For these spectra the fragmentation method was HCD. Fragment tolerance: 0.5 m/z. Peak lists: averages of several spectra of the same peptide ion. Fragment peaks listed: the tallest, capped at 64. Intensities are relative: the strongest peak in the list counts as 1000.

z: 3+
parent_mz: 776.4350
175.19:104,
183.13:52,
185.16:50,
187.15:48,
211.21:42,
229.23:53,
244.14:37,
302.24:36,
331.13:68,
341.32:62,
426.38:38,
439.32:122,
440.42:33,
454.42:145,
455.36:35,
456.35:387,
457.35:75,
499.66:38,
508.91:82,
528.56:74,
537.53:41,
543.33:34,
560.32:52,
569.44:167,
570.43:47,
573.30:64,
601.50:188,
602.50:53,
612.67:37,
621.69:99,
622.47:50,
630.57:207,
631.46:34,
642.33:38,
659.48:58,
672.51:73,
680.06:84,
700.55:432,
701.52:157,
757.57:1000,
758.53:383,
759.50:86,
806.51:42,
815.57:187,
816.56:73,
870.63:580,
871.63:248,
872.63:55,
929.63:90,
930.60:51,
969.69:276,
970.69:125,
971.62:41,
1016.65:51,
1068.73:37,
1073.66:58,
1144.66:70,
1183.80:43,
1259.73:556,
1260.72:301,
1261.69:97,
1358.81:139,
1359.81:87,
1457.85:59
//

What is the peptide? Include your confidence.
RALLFVDNSGADVVLGMLPLAR (prob. 0.99)

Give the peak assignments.
y1+	175.19
y4+	456.35
y5+	569.44
y7+	757.57
y8+	870.63
y9+	969.69
y10+	1068.73
y11+	1183.80
b4+	454.42
b5+	601.50
b7+	815.57
b8+	929.63
b9+	1016.65
b9++	508.91
b10+	1073.66
b10++	537.53
b11+	1144.66
b12+	1259.73
b12++	630.57
b13+	1358.81
b13++	680.06
b14+	1457.85
y4-NH3+	439.32
b2-NH3+	211.21
b12-H2O++	621.69
a4+	426.38
a6+	672.51
y6+ or b6+	700.55
y4-NH3+ iso1	440.42
b4+ iso1	455.36
y4+ iso1	457.35
y5+ iso1	570.43
b5+ iso1	602.50
y7+ iso1	758.53
b7+ iso1	816.56
y8+ iso1	871.63
b8+ iso1	930.60
y9+ iso1	970.69
b12+ iso1	1260.72
b13+ iso1	1359.81

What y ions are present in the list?
y1, y4, y5, y7, y8, y9, y10 and y11.

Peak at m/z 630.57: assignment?
The ion observed at m/z 630.57 is b12++. It represents the first 12 residues (RALLFVDNSGAD), charge 2+.

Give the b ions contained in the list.
b4, b5, b7, b8, b9, b10, b11, b12, b13 and b14.

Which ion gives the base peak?
m/z 757.57 is assigned as y7+, that is, the last 7 residues (GMLPLAR), charge 1+.